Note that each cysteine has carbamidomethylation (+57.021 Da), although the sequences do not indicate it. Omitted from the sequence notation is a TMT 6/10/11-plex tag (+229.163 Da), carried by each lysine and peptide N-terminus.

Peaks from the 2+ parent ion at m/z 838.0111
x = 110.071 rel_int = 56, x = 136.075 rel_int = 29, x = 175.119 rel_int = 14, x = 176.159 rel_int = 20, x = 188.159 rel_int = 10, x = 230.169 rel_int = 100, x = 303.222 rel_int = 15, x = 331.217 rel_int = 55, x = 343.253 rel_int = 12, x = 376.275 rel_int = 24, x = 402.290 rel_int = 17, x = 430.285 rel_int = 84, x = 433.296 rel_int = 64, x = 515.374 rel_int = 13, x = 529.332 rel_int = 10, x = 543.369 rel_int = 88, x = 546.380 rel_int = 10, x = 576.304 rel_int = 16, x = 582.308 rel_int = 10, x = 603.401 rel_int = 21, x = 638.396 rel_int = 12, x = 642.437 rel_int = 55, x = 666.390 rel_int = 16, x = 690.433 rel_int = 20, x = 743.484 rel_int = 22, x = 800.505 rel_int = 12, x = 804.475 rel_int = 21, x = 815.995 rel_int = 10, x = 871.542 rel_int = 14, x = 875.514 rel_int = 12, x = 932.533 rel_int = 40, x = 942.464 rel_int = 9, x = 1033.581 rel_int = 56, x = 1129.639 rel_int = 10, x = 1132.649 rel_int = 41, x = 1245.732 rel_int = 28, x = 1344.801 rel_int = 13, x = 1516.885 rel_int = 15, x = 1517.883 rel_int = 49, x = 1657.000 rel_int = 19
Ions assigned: 230.169 (tag ion), 543.369 (b3), 430.285 (b2), 433.296 (y2), 1033.581 (y9), 331.217 (b1), 642.437 (b4), 1132.649 (y10), 932.533 (y8), 1245.732 (y11), 376.275 (y1), 743.484 (b5), 603.401 (y4), 804.475 (y6), 690.433 (y5), 402.290 (a2), 303.222 (a1), 871.542 (b7), 515.374 (a3), 1344.801 (y12), 875.514 (y7), 800.505 (b6), 546.380 (y3), 1129.639 (b10)
Suggested sequence: TVIVTGANSGIGK [99%]
Chemical formula: C68[13C]8H133N17[15N]2O22
Theoretical neutral mass: 1674.0082 Da
Intensity explained: 73%
Backbone bonds with an ion: 12 of 12
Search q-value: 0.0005
From protein: Retinol dehydrogenase 14 (NEMVEDRAFT_v1g172167, A7SMN3)
Protein positions: 47-59
Organism: Nematostella vectensis
Stretches of unproven order: none

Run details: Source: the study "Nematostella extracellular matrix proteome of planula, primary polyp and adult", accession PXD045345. Sample source (organism): Nematostella vectensis. The sample: material: decellularized mesoglea (extracellular matrix). The protease here was trypsin. Mass spectrometer used: Q Exactive.